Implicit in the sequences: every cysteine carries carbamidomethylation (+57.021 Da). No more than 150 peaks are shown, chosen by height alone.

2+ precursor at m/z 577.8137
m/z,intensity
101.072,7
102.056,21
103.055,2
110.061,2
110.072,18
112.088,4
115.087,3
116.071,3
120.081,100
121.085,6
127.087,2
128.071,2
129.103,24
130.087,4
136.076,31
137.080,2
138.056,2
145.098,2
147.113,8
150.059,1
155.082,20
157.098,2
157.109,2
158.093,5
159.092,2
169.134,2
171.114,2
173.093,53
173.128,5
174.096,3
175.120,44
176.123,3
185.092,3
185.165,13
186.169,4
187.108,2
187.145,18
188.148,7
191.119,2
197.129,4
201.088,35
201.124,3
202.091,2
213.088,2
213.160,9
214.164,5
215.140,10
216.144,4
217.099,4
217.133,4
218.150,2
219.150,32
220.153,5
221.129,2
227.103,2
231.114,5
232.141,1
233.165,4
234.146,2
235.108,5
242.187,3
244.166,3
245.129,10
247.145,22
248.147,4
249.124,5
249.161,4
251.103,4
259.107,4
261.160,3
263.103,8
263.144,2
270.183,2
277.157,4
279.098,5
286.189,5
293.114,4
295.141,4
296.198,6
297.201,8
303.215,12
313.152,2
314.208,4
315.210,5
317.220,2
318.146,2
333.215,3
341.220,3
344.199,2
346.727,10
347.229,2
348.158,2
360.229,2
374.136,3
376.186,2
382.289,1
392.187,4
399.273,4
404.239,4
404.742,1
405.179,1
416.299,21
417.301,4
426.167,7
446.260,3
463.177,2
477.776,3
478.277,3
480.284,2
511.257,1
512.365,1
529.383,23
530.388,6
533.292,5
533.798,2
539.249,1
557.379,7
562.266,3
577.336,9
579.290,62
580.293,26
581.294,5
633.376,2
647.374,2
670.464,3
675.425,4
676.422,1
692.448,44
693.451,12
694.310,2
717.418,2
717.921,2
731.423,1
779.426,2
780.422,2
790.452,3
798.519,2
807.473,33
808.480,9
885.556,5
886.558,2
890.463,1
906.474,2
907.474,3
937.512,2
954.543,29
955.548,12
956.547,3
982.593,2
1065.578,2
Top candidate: AEFDYLLKR
Confidence: firm, 99%
Calculated monoisotopic mass: 1153.6132 Da
Error: -0.3 ppm
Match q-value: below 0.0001
Protein: Elongation factor G, mitochondrial (mef1, Q7SH14)
Location: 590-598
Organism: Neurospora crassa
Marked peaks: Imm-E = 102.056 | Imm-R-NH3 = 112.088 | Imm-F = 120.081 | Imm-F 13C = 121.085 | Imm-Y = 136.076 | Imm-Y 13C = 137.080 | y(1)-H2O = 157.109 | y(1)-NH3 = 158.093 | a(2) = 173.093 | a(2) 13C = 174.096 | y(1) = 175.120 | y(1) 13C = 176.123 | b(2) = 201.088 | b(2) 13C = 202.091 | int. FD-CO = 235.108 | int. LK = 242.187 | int. YL-CO = 249.161 | int. DY-CO = 251.103 | int. FD = 263.103 | int. YL = 277.157 | int. DY = 279.098 | y(2)-NH3 = 286.189 | y(2) = 303.215 | y(5) 2+ = 346.727 | y(5) 2+ 13C = 347.229 | b(3) = 348.158 | y(3)-NH3 = 399.273 | y(6) 2+ = 404.239 | y(6) 2+ 13C = 404.742 | y(3) = 416.299 | y(3) 13C = 417.301 | int. FDY = 426.167 | y(7) 2+ = 477.776 | y(7) 2+ 13C = 478.277 | y(4) = 529.383 | y(4) 13C = 530.388 | y(8)-H2O 2+ = 533.292 | y(8)-H2O 2+ 13C = 533.798 | int. FDYL = 539.249 | y(5)-NH3 = 675.425 | y(5)-NH3 13C = 676.422 | y(5) = 692.448 | y(5) 13C = 693.451 | y(6)-NH3 = 790.452 | y(6) = 807.473 | y(6) 13C = 808.480 | y(7)-NH3 = 937.512 | y(7) = 954.543 | y(7) 13C = 955.548 | y(7) 13C2 = 956.547 | y(8)-H2O = 1065.578

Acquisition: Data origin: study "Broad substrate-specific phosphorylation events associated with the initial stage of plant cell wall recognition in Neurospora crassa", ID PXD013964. Sample origin: Neurospora crassa. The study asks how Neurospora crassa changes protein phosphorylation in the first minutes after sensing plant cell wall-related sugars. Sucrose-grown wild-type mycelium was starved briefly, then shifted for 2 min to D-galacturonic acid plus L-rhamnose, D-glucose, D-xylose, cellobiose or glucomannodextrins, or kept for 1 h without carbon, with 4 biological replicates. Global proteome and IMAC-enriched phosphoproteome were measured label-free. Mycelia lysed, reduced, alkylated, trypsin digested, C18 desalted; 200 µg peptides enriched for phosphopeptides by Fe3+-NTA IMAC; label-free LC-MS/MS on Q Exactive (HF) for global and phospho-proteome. Conditions of this sample: strain: FGSC 2489; genotype: wild type; medium: Vogel's salts, pre-grown on 2% sucrose; treatment: D-xylose; dose: 2 mM; time: 2 minute. Digestion of the proteins employed trypsin.